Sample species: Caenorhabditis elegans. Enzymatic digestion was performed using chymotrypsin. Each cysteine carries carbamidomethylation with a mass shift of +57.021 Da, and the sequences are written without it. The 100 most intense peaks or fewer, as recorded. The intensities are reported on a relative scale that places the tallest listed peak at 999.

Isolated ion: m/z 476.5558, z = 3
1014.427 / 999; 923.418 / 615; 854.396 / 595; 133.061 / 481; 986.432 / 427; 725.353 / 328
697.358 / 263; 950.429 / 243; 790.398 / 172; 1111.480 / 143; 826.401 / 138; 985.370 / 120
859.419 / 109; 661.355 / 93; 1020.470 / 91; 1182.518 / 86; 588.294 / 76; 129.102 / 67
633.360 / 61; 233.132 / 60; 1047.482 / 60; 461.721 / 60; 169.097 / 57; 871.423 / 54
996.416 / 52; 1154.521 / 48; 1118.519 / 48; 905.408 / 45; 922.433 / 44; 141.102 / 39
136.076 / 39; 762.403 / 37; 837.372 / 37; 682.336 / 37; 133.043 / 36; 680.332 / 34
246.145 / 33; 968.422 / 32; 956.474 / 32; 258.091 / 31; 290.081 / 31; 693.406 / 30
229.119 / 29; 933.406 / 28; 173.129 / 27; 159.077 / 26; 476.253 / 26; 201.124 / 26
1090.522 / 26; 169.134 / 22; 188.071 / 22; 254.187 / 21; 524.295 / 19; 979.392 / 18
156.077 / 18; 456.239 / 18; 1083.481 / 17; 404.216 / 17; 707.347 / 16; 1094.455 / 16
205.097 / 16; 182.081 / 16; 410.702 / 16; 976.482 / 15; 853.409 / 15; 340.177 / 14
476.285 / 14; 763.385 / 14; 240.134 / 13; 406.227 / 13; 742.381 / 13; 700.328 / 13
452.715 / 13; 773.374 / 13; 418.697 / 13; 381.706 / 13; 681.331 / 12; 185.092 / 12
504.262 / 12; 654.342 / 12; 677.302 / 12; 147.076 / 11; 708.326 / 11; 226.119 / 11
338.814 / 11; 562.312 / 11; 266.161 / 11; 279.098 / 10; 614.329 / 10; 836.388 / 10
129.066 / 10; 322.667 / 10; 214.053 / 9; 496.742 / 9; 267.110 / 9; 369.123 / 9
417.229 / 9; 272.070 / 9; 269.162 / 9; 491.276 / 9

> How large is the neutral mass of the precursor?
1426.646 Da, which is the difference m/z − 1.00728 multiplied by 3.

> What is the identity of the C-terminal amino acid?
Asparagine [N].

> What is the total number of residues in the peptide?
12 residues long.

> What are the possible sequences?
M[Oxidation]LRGNHECPAIN
Assignment confidence: very strong

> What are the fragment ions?
b8 = 1014.427 | b7 = 854.396 | y1 = 133.061 | a8 = 986.432 | b6 = 725.353 | a6 = 697.358 | b8-CH4SO = 950.429 | b7-CH4SO = 790.398 | b9 = 1111.480 | a7 = 826.401 | b6-CH4SO = 661.355 | b10 = 1182.518 | b5 = 588.294 | a2 = 233.132 | b9-CH4SO = 1047.482 | int PA = 169.097 | b8-H2O = 996.416 | a10 = 1154.521 | b10-CH4SO = 1118.519 | int PA-CO = 141.102 | b7-NH3 = 837.372 | immonium C(cam) = 133.043 | y2 = 246.145 | int CP = 258.091 | int EC = 290.081 | y2-NH3 = 229.119 | b5-CH4SO = 524.295 | b4-H2O = 456.239 | a9 = 1083.481 | b6-H2O = 707.347 | b9-NH3 = 1094.455 | b7-H2O(2+) = 418.697 | b6-NH3 = 708.326 | b7-H2O = 836.388 | int HE = 267.110 | b3 = 417.229 | int EC-H2O = 272.070

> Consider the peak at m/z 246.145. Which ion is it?
Peak at m/z 246.145, assigned y2: the last 2 residues (IN), charge 1+.

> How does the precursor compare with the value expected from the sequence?
That is an error of +0.7 ppm, since the calculated m/z is 476.5555.